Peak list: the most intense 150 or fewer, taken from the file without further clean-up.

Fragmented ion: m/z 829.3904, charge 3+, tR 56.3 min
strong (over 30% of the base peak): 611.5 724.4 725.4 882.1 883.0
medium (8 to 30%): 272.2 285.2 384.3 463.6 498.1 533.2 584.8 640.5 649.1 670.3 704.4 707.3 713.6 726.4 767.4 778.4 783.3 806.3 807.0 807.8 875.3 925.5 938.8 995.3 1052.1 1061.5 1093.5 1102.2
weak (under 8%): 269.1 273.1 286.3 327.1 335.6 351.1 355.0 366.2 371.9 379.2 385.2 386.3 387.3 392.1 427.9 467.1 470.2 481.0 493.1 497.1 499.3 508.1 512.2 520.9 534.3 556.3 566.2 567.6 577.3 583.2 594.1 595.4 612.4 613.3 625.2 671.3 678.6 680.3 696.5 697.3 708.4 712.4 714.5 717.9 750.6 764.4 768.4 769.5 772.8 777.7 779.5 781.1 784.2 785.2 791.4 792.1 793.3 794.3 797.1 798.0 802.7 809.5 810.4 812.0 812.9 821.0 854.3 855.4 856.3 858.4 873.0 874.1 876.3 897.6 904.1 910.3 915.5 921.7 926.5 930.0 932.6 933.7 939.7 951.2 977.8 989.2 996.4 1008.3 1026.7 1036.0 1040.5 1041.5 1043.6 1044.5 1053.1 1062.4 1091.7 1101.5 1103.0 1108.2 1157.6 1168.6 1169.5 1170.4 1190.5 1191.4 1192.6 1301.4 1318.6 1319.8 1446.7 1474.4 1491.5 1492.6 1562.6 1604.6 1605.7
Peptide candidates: {"FHVNLLC(+47.98)GEEQGADAALHFNPR": "good, 90%"}
Modified residues: trioxidation on C7 | Calculated mass: 2485.1445 Da | Error: +2.0 ppm | Matched intensity: 61% | Cleavages seen: 17 of 21
Interpreted peaks: 272.2 is y2; 285.2 is b2; 384.3 is b3; 385.2 is b3 isotope; 386.3 is y3; 463.6 is y8++; 498.1 is b4; 499.3 is b4 isotope; 533.2 is y4; 534.3 is y4 isotope; 584.8 is y11++; 611.5 is b5; 612.4 is b5 isotope; 649.1 is y12++; 670.3 is y5; 671.3 is y5 isotope; 704.4 is y13-H2O++; 707.3 is b6-NH3; 708.4 is b6-NH3 isotope; 713.6 is y13++; 724.4 is b6; 725.4 is b6 isotope; 783.3 is y6; 784.2 is y6 isotope; 806.3 is y15++; 854.3 is y7; 855.4 is y7 isotope; 858.4 is b7-NH3; 875.3 is b7; 876.3 is b7 isotope; 882.1 is y16++; 925.5 is y8; 938.8 is y17++; 995.3 is y18++; 1040.5 is y9; 1041.5 is y9 isotope; 1044.5 is b9-NH3; 1052.1 is y19++; 1061.5 is b9; 1062.4 is b9 isotope; 1093.5 is y10-H2O; 1101.5 is y20++; 1168.6 is y11; 1190.5 is b10; 1191.4 is b10 isotope; 1318.6 is b11; 1446.7 is b13

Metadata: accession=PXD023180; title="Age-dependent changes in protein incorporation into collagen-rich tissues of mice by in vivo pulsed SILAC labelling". Biological source: Mus musculus. The sample: treatment: pulsed SILAC heavy lysine diet. Digestion: trypsin. For these spectra the fragmentation method was CID. Low-resolution MS/MS; allow 0.5 m/z on fragment masses.